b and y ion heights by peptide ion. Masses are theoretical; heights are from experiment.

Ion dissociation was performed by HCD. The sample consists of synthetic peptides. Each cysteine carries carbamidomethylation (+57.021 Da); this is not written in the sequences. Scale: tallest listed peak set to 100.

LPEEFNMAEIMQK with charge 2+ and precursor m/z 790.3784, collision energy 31
147.113 23 y_1
211.144 51 b_2
275.171 19 y_2
340.187 13 b_3
406.212 39 y_3
469.229 16 b_4
519.296 30 y_4
616.298 3 b_5
648.339 21 y_5
719.376 34 y_6
730.341 10 b_6
733.836 100 y_12²⁺
850.416 26 y_7
861.381 4 b_7
964.459 39 y_8
1061.461 33 b_9
1111.527 40 y_9
1174.545 9 b_10
1240.570 33 y_10
1369.613 29 y_11
1466.665 8 y_12

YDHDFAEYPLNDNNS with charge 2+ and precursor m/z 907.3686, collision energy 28
106.050 1 y_1
220.093 8 y_2
334.136 6 y_3
416.156 8 b_3
449.163 3 y_4
521.201 2 b_8²⁺
531.183 19 b_4
563.206 8 y_5
569.727 5 b_9²⁺
676.290 3 y_6
678.252 23 b_5
683.291 1 b_11²⁺
740.804 3 b_12²⁺
749.289 27 b_6
773.342 70 y_7
797.826 2 b_13²⁺
854.847 2 b_14²⁺
878.332 68 b_7
936.406 17 y_8
1041.395 100 b_8
1065.448 1 y_9
1138.448 5 b_9
1251.532 14 b_10
1365.575 6 b_11
1480.602 3 b_12
1594.645 2 b_13

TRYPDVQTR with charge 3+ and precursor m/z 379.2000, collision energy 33
175.119 100 y_1
211.113 6 b_3²⁺
258.156 41 b_2
276.167 30 y_2
404.225 62 y_3
421.219 46 b_3
503.294 20 y_4
618.321 14 y_5
633.299 96 b_5

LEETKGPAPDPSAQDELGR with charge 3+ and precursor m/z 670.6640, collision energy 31
175.119 7 y_1
232.140 10 y_2
243.134 53 b_2
345.224 8 y_3
372.177 9 b_3
394.698 1 y_7²⁺
462.245 3 b_9²⁺
473.224 7 b_4
474.267 14 y_4
486.741 100 y_9²⁺
519.759 7 b_10²⁺
544.254 3 y_10²⁺
589.294 26 y_5
592.781 24 y_11²⁺
601.319 4 b_5
611.801 3 b_12²⁺
628.299 3 y_12²⁺
658.341 5 b_6
676.826 3 y_13²⁺
705.336 7 y_14²⁺
717.353 33 y_6
769.384 11 y_15²⁺
788.390 33 y_7
819.908 17 y_16²⁺
826.430 29 b_8
875.422 47 y_8
884.429 52 y_17²⁺
948.950 19 y_18²⁺
972.474 73 y_9
1038.510 30 b_10
1087.501 8 y_10
1184.554 12 y_11
1352.644 4 y_13
1409.666 6 y_14

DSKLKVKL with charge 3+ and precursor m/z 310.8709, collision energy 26
132.102 19 y_1
180.136 2 y_3²⁺
203.066 5 b_2
244.184 5 y_4²⁺
260.197 34 y_2
300.726 21 y_5²⁺
331.161 4 b_3
359.265 32 y_3
364.773 42 y_6²⁺
400.255 13 b_7²⁺
408.289 100 y_7²⁺
444.245 10 b_4
487.360 35 y_4
572.340 2 b_5
600.444 35 y_5
671.409 4 b_6
728.539 2 y_6

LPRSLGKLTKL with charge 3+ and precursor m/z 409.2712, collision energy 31
132.102 17 y_1
237.668 3 y_4²⁺
260.197 24 y_2
361.245 16 y_3
376.742 9 b_7²⁺
433.285 5 b_8²⁺
454.277 9 b_4
474.329 9 y_4
483.808 4 b_9²⁺
547.856 16 b_10²⁺
556.861 100 y_10²⁺
567.361 5 b_5
624.383 14 b_6
659.445 4 y_6
752.478 31 b_7
865.562 7 b_8

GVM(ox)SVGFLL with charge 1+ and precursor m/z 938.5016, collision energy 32
157.097 17 b_2
245.186 14 y_2
304.133 100 b_3
391.165 56 b_4
392.254 3 y_3
490.233 12 b_5
547.254 16 b_6
548.344 5 y_5
694.323 20 b_7
807.407 7 b_8

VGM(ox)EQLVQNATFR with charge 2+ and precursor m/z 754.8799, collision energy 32
157.097 6 b_2
175.119 14 y_1
304.133 26 b_3
322.187 13 y_2
368.690 1 y_6²⁺
418.225 1 y_7²⁺
423.235 22 y_3
433.175 15 b_4
494.272 19 y_4
538.796 1 y_9²⁺
561.234 12 b_5
603.317 1 y_10²⁺
608.315 43 y_5
674.318 14 b_6
676.835 2 y_11²⁺
736.374 98 y_6
773.386 6 b_7
835.442 100 y_7
948.526 67 y_8
1015.488 1 b_9
1076.585 34 y_9
1086.525 1 b_10
1205.627 29 y_10
1352.663 1 y_11
1409.684 1 y_12

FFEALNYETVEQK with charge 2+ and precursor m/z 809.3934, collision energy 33
147.113 22 y_1
275.171 22 y_2
295.144 100 b_2
404.214 35 y_3
424.187 48 b_3
495.224 29 b_4
503.282 30 y_4
604.330 44 y_5
608.308 6 b_5
662.325 5 y_11²⁺
722.351 6 b_6
733.373 38 y_6
896.436 37 y_7
1010.479 60 y_8
1123.563 31 y_9
1194.600 29 y_10
1323.643 27 y_11

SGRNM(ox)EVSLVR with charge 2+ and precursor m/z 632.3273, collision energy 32
145.061 7 b_2
175.119 100 y_1
274.187 12 y_2
301.162 23 b_3
387.271 8 y_3
415.205 11 b_4
439.195 8 b_8²⁺
474.303 26 y_4
482.250 6 y_8²⁺
495.737 4 b_9²⁺
573.372 44 y_5
691.283 14 b_6
702.414 24 y_6
790.351 7 b_7
877.383 13 b_8
963.493 15 y_8
990.467 23 b_9
1089.536 30 b_10

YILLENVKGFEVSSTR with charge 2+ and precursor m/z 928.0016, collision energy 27
175.119 6 y_1
276.167 3 y_2
277.155 59 b_2
363.199 5 y_3
390.239 58 b_3
450.231 16 y_4
503.323 13 b_4
505.767 2 y_9²⁺
549.299 17 y_5
555.301 1 y_10²⁺
612.323 9 y_11²⁺
632.365 12 b_5
676.844 15 y_12²⁺
678.342 15 y_6
733.386 38 y_13²⁺
746.408 10 b_6
789.928 77 y_14²⁺
790.422 72 b_14²⁺
825.410 13 y_7
845.477 26 b_7
846.470 21 y_15²⁺
882.432 100 y_8
973.572 4 b_8
1010.527 75 y_9
1030.593 5 b_9
1109.595 19 y_10
1177.662 3 b_10
1223.638 34 y_11
1306.704 4 b_11
1352.680 34 y_12
1405.773 3 b_12
1465.765 16 y_13
1492.805 1 b_13
1578.849 9 y_14
1579.837 8 b_14
1680.884 1 b_15

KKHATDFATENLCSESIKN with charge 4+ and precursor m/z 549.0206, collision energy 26
129.102 22 b_2²⁺
133.061 10 y_1
257.197 1 b_2
261.156 12 y_2
339.177 3 y_6²⁺
341.188 1 b_6²⁺
374.240 4 y_3
414.722 1 b_7²⁺
415.207 5 b_11³⁺
419.192 10 y_7²⁺
450.240 6 b_8²⁺
452.902 4 b_12³⁺
461.272 12 y_4
475.734 3 y_8²⁺
500.764 10 b_9²⁺
506.245 1 b_13³⁺
532.756 1 y_9²⁺
565.285 25 b_10²⁺
590.314 10 y_5
622.307 100 b_11²⁺
677.346 38 y_6
678.849 48 b_12²⁺
681.368 2 b_6
758.864 9 b_13²⁺
802.380 2 b_14²⁺
837.377 21 y_7
866.902 2 b_15²⁺
899.473 2 b_8
910.418 3 b_16²⁺
950.461 2 y_8
966.960 3 b_17²⁺

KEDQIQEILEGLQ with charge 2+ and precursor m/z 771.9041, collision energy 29
147.076 100 y_1
258.145 1 b_2
260.160 19 y_2
317.182 15 y_3
371.690 1 b_6²⁺
373.172 2 b_3
436.211 5 b_7²⁺
446.225 14 y_4
492.753 8 b_8²⁺
501.230 3 b_4
549.295 7 b_9²⁺
559.309 16 y_5
613.817 6 b_10²⁺
614.314 15 b_5
642.328 12 b_11²⁺
672.393 3 y_6
698.870 1 b_12²⁺
742.373 9 b_6
801.435 2 y_7
871.416 15 b_7
929.494 2 y_8
984.500 32 b_8
1097.584 18 b_9
1226.626 15 b_10
1283.648 20 b_11
1396.732 11 b_12

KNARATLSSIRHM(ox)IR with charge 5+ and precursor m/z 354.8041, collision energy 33
175.119 100 y_1
235.645 3 b_4²⁺
243.145 2 b_2
288.203 30 y_2
310.176 2 y_7³⁺
310.510 2 b_9³⁺
314.182 5 b_3
321.688 16 b_6²⁺
364.703 8 y_5²⁺
378.230 4 b_7²⁺
400.239 11 b_11³⁺
421.245 15 y_6²⁺
421.746 7 b_8²⁺
435.238 6 y_3
464.761 25 y_7²⁺
465.262 12 b_9²⁺
486.277 17 y_12³⁺
508.277 39 y_8²⁺
509.956 3 y_13³⁺
521.804 2 b_10²⁺
564.819 3 y_9²⁺
572.297 3 y_4
642.368 3 b_6